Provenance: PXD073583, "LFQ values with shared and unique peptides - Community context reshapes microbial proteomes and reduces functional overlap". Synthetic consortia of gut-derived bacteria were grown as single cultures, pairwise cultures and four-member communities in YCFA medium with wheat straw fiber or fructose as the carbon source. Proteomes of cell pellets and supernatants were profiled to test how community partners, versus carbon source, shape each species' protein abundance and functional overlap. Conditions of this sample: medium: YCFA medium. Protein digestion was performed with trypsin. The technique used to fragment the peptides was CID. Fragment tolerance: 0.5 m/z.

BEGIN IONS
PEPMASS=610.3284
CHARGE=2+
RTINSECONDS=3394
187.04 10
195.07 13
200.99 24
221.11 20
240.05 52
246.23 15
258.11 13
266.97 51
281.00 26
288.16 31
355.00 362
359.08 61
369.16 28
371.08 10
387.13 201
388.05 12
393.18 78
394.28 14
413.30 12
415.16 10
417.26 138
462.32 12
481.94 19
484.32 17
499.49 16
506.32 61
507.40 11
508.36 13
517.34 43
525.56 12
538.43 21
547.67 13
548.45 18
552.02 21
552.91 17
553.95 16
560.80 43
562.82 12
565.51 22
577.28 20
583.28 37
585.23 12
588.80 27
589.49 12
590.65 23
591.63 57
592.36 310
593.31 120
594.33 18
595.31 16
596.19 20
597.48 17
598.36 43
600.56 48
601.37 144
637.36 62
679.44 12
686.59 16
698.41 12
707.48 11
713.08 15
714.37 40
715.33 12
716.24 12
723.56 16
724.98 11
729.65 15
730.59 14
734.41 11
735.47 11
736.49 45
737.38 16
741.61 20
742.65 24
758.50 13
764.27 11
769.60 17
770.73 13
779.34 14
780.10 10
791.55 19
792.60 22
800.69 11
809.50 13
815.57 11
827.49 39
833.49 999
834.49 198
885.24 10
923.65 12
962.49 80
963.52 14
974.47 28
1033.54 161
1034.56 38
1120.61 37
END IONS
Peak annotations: b3-H2O = 240.05; b4-H2O = 369.16; b4 = 387.13; b4 isotope = 388.05; y3 = 393.18; y3 isotope = 394.28; y7²⁺ = 417.26; y4 = 506.32; y4 isotope = 507.40; y9²⁺ = 517.34; y10²⁺ = 560.80; b6 = 583.28; prec-H2O²⁺ = 601.37; y5 = 637.36; b7 = 714.37; b7 isotope = 715.33; y6 = 736.49; y6 isotope = 737.38; b8 = 827.49; y7 = 833.49; y7 isotope = 834.49; y8 = 962.49; y8 isotope = 963.52; b9 = 974.47; y9 = 1033.54; y9 isotope = 1034.56; y10 = 1120.61
ID: VSAEPVMLFAR
Posterior probability: 0.99
Not ruled out: none close
PTMs: none; Error: -0.7 ppm; Protein: Methionine--tRNA ligase (metG, A0A1M5ZXV0); Precursor neutral mass: 1218.642 Da